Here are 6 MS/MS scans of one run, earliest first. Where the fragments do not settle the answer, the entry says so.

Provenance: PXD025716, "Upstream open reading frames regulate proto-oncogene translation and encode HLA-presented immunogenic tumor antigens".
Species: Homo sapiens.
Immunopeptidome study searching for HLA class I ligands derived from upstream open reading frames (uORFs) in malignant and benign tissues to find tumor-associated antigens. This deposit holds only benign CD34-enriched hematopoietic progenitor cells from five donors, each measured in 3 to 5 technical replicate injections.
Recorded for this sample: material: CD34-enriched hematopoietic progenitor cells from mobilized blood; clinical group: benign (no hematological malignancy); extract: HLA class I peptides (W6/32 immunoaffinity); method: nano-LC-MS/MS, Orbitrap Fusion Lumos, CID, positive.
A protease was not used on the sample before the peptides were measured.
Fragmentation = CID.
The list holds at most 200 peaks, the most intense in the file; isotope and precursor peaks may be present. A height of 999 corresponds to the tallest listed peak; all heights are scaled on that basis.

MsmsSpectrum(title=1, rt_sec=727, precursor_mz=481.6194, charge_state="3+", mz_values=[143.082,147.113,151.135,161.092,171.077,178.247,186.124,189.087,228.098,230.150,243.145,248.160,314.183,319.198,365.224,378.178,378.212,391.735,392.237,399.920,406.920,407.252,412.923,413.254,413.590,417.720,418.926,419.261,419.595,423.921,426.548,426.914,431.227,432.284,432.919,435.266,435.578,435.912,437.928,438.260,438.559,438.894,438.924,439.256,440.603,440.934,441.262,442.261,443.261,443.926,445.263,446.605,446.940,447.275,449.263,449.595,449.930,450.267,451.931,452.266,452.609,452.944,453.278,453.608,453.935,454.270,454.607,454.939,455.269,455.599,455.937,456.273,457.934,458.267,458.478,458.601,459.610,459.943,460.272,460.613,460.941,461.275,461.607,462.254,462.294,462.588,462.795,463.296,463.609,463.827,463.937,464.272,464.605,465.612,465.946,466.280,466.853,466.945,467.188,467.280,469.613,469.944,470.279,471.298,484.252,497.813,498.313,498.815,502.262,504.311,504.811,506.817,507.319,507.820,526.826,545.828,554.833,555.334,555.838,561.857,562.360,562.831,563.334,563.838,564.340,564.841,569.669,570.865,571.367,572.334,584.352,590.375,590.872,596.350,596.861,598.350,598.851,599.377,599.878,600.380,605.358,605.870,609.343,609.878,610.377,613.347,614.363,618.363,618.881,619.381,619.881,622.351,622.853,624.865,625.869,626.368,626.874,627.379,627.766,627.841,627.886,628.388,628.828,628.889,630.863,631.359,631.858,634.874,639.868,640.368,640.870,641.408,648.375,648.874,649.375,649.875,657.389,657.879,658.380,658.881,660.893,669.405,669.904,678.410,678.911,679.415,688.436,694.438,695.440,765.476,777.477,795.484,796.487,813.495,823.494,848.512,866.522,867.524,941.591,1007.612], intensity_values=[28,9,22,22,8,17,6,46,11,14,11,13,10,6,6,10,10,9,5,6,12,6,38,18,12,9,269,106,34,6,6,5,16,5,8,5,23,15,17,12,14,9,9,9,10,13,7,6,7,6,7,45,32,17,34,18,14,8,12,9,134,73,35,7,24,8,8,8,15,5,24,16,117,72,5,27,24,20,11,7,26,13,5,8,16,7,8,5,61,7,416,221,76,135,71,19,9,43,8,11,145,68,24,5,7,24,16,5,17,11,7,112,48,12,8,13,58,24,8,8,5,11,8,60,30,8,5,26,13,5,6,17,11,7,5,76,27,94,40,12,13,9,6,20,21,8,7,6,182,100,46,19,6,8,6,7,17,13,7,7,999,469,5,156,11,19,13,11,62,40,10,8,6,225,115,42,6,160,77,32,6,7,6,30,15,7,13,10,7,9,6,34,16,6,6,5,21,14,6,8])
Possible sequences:
1) STGGKAPRKQLATK: firm
Cleavages seen: 11 of 13 | Measured neutral mass: 1441.836 Da
Annotated peaks:
y1	147.113
y2	248.160
y3	319.198
y4	432.284
y6	688.436
y8	941.591
y8 2+	471.298
y9 2+	506.817
y10 2+	570.865
y11 2+	599.377
y11 3+	399.920
y12 2+	627.886
y12 3+	418.926
y13 2+	678.410
y13 3+	452.609
b2	189.087
b5	431.227
b6	502.262
b8 2+	378.212
b11 2+	562.831
b12 2+	598.350
b13 2+	648.874
y2-H2O	230.150
y8-H2O 2+	462.294
y9-H2O 2+	497.813
y10-H2O 2+	561.857
y11-H2O 2+	590.375
y12-H2O 2+	618.881
y13-H2O 2+	669.405
b2-H2O	171.077
b3-H2O	228.098
b6-H2O	484.252
b13-H2O 2+	639.868
a2	161.092
internal GK	186.124
internal GGK	243.145
internal GGKA	314.183
internal PRKQLA	694.438
y12 3+ 13C	419.261
y12 3+ 13C2	419.595
y13 3+ 13C	452.944
y13 3+ 13C2	453.278
y13 3+ 13C3	453.608
y8-H2O 2+ 13C	462.795
y8-H2O 2+ 13C2	463.296
y9-H2O 2+ 13C	498.313
y9-H2O 2+ 13C2	498.815
y9 2+ 13C	507.319
y9 2+ 13C2	507.820
y10-H2O 2+ 13C	562.360
b11 2+ 13C	563.334
y10 2+ 13C	571.367
y11-H2O 2+ 13C	590.872
b12 2+ 13C	598.851
y11 2+ 13C	599.878
y11 2+ 13C2	600.380
y12-H2O 2+ 13C	619.381
y12-H2O 2+ 13C2	619.881
y12 2+ 13C	628.388
y12 2+ 13C2	628.889
b13-H2O 2+ 13C	640.368
b13-H2O 2+ 13C2	640.870
b13 2+ 13C	649.375
b13 2+ 13C2	649.875
y13-H2O 2+ 13C	669.904
y13 2+ 13C	678.911
y13 2+ 13C2	679.415
internal PRKQLA 13C	695.440

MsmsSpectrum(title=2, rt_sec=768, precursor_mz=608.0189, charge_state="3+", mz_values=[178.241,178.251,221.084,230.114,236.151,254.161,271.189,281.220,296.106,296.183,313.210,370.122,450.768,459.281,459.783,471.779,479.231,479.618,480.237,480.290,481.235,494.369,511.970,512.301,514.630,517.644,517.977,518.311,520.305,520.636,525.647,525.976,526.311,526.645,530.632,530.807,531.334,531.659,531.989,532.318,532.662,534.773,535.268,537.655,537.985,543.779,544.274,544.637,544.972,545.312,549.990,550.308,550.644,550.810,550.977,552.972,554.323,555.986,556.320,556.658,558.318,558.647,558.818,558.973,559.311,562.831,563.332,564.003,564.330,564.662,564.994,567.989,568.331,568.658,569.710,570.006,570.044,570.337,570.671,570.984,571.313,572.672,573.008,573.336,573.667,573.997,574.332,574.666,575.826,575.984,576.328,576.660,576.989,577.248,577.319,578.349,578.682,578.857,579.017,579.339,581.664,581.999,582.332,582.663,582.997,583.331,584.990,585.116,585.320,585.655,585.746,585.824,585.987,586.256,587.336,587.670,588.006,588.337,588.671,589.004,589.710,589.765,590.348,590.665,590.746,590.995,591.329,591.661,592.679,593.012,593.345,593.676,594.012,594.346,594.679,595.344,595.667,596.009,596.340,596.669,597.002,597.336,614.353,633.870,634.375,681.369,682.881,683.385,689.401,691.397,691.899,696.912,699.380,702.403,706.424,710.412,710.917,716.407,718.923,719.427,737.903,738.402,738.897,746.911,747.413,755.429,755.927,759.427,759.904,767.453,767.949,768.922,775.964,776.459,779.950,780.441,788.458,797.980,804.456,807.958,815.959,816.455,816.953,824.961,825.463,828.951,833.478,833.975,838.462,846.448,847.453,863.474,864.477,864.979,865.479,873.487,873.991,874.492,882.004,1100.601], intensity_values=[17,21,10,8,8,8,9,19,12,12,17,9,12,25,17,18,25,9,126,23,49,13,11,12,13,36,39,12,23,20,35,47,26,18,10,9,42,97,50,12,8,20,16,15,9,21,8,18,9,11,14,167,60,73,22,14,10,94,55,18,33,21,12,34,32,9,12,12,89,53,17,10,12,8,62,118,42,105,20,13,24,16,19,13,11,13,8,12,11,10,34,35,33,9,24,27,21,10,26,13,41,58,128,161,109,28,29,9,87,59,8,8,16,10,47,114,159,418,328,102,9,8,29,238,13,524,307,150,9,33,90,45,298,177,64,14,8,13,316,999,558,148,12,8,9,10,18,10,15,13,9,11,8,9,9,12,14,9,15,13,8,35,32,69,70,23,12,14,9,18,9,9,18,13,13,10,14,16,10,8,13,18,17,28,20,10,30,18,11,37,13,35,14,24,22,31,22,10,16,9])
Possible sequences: none found
Measured neutral mass: 1821.035 Da

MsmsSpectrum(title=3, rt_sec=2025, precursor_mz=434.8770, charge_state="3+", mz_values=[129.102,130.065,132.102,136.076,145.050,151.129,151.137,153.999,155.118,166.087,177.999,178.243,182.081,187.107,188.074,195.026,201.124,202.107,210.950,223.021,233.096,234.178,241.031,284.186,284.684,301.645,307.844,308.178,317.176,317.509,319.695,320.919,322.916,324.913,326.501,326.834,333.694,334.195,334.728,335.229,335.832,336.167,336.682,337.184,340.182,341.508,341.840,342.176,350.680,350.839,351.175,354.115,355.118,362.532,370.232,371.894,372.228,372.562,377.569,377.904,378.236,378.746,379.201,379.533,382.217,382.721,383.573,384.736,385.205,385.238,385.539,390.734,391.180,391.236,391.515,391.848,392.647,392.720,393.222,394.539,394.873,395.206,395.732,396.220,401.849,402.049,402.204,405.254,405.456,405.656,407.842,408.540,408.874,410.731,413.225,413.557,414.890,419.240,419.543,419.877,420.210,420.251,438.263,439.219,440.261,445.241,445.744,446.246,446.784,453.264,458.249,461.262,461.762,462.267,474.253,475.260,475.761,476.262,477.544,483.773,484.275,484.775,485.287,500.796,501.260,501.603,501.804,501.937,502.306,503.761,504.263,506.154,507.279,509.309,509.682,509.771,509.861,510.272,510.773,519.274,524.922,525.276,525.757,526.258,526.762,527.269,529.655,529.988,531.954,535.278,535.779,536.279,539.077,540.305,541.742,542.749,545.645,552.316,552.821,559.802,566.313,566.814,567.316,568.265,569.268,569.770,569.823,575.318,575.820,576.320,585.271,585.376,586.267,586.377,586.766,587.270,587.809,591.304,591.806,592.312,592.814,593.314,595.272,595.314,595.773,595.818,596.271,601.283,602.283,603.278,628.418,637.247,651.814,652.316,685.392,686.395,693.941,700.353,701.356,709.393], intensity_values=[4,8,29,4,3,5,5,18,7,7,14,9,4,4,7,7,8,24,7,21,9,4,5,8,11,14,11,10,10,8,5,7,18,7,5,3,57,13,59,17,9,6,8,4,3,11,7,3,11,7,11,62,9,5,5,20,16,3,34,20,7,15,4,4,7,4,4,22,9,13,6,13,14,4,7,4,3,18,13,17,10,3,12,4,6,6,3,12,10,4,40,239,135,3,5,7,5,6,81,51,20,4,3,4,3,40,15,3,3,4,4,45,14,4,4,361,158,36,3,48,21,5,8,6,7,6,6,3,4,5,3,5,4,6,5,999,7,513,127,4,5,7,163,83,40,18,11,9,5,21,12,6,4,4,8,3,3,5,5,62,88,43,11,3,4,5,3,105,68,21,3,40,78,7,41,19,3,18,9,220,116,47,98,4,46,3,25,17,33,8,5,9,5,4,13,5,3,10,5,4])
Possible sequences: unknown
Measured neutral mass: 1301.609 Da

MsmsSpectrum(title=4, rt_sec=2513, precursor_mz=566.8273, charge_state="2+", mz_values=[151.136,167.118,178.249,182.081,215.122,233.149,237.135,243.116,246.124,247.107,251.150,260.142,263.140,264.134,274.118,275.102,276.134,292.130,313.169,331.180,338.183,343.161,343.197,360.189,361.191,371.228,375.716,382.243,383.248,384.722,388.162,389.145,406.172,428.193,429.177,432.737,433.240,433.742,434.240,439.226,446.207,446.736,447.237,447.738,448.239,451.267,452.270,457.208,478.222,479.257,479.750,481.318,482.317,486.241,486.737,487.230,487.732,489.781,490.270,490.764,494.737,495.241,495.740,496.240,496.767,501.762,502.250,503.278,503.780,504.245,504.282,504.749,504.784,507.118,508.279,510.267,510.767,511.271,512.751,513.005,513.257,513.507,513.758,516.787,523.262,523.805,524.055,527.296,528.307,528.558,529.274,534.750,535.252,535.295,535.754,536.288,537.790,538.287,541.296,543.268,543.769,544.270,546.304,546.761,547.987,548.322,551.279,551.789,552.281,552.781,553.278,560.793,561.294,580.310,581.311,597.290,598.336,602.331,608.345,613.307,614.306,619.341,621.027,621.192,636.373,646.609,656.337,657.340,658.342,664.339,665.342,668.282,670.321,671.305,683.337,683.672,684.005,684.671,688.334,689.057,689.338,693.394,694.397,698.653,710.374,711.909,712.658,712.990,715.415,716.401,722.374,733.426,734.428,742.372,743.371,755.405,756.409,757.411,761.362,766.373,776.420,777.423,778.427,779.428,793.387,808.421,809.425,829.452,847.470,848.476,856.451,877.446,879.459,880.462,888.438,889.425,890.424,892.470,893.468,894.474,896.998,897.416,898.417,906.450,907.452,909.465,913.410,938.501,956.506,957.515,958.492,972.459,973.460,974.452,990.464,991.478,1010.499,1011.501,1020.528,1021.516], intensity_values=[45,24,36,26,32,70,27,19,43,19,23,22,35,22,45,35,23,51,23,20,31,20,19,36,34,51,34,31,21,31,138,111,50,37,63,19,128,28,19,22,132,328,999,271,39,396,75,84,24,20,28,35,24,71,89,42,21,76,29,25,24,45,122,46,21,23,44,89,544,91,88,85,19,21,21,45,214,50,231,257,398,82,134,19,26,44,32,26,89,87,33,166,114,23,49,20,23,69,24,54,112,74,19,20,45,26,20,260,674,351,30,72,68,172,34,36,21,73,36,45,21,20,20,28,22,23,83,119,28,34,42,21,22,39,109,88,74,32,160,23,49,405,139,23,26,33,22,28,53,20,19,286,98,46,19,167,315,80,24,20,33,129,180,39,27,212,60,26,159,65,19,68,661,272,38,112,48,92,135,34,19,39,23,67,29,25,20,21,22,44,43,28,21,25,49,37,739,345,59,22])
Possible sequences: no peptide assigned
Measured neutral mass: 1131.640 Da

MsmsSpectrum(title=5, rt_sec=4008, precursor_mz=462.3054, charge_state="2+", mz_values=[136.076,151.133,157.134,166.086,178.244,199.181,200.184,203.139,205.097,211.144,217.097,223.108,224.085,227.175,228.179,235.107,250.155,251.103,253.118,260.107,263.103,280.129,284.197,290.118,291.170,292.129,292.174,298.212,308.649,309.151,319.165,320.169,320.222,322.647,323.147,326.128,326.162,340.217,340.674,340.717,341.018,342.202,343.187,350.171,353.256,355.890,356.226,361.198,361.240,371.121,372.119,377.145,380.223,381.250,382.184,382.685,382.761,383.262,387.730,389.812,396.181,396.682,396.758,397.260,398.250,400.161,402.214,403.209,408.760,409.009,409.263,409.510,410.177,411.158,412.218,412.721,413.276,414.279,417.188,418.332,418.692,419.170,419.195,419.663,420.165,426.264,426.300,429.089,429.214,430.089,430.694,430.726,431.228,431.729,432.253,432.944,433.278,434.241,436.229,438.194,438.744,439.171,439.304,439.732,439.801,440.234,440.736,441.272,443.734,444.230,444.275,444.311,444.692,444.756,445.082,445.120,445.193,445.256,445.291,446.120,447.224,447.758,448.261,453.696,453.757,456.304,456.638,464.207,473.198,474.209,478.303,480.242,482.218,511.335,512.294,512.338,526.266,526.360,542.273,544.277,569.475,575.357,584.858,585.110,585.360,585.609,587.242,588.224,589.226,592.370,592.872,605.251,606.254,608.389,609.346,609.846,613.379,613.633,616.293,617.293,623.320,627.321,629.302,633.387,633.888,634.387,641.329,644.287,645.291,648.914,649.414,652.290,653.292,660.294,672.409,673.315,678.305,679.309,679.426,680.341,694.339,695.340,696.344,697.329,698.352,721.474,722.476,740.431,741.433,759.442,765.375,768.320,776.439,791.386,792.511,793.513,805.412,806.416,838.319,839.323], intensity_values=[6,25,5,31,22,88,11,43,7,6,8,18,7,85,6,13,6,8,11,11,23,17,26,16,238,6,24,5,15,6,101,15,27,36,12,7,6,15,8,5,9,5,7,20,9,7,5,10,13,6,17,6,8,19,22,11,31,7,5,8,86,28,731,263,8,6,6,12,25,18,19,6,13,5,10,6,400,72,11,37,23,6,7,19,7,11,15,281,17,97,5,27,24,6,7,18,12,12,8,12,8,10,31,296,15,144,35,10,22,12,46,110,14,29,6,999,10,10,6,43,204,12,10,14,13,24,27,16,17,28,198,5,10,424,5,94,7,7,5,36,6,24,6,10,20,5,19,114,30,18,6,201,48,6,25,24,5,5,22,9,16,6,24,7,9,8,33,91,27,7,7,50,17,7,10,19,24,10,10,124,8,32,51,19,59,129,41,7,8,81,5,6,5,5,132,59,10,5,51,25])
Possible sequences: no confident match
Measured neutral mass: 922.596 Da
Several fragments fit a peptide of similar m/z: ILGPPPPSF, 2+, precursor 462.76. Ions: y1 166.086, b2 227.175, y2 253.118, b3 284.197, y3 350.171, b4 381.250, y4 447.224, b5 478.303, y5 544.277, b6 575.357, y6 641.329, b7 672.409, y7 698.352, b8 759.442

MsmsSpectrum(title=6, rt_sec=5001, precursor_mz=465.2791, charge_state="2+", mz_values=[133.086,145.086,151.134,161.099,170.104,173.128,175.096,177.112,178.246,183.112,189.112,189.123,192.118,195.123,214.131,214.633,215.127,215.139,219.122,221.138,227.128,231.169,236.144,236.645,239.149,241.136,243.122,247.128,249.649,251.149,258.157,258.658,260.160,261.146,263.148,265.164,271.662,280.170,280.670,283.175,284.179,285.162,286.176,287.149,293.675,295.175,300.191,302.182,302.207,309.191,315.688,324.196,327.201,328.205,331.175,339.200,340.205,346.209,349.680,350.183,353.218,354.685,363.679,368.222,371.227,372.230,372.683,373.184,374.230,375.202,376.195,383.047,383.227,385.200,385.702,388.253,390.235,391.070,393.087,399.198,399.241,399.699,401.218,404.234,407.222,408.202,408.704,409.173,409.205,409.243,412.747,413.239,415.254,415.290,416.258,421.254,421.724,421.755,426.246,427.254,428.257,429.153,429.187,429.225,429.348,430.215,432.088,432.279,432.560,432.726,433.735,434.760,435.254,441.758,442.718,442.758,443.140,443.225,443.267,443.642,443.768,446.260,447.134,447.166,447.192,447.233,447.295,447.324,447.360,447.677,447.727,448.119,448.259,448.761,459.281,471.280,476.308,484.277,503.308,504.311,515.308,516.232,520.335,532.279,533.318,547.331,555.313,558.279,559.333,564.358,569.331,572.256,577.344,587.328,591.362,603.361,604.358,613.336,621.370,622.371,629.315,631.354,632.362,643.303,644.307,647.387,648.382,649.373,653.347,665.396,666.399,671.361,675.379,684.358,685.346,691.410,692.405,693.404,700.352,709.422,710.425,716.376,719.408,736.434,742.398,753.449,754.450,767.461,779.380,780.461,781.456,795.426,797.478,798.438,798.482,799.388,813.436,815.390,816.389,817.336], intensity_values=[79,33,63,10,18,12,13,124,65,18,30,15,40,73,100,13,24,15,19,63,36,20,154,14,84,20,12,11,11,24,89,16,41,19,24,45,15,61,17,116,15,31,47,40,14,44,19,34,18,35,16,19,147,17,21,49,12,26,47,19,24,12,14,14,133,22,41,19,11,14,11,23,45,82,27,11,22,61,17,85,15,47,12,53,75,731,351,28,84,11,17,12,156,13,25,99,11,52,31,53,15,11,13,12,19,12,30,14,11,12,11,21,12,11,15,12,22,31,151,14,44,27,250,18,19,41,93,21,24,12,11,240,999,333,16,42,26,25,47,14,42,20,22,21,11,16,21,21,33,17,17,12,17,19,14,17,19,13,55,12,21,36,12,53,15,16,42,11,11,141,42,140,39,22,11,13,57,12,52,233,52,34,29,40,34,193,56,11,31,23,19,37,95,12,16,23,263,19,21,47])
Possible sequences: no peptide assigned
Measured neutral mass: 928.544 Da